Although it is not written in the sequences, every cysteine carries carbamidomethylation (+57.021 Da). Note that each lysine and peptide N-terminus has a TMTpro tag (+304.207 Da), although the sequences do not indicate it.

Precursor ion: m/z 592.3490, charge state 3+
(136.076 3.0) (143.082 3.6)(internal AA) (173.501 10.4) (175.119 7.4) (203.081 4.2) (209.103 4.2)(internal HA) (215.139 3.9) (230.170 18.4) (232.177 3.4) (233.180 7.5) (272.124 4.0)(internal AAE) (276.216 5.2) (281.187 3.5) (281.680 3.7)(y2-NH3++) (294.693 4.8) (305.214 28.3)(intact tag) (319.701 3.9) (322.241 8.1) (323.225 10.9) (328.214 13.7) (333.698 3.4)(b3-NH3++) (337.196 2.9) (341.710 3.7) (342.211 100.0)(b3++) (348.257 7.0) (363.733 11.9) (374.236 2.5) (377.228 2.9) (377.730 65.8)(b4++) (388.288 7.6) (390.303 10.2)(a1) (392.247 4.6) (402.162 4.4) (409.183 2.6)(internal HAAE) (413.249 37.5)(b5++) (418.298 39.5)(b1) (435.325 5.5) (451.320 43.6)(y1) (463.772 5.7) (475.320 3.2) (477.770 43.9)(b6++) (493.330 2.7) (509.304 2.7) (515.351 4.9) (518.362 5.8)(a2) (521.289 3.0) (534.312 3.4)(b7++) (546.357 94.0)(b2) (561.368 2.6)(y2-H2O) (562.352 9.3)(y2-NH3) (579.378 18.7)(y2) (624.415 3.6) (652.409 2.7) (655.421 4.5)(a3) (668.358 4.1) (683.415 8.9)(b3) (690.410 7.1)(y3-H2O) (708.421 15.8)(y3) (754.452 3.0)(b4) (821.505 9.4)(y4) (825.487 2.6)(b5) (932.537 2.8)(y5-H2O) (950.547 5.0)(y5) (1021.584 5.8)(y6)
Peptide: LQHAAELEQK - 0.99
Theoretical neutral mass: 1774.0234 Da
Precursor error: +1.0 ppm
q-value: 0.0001
Source protein: Inositol 1,4,5-trisphosphate-gated calcium channel ITPR2 (Itpr2, P29995)
Residues: 92-101
Taxon: Rattus norvegicus
Order not fixed by the main ion series: none

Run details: This sample is of Rattus norvegicus origin. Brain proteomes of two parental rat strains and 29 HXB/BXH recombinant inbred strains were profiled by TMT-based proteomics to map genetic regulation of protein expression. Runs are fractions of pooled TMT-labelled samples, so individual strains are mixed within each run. Sample details: material: whole brain. Cleaved with trypsin. Instrument and fragmentation method: Orbitrap Fusion, HCD.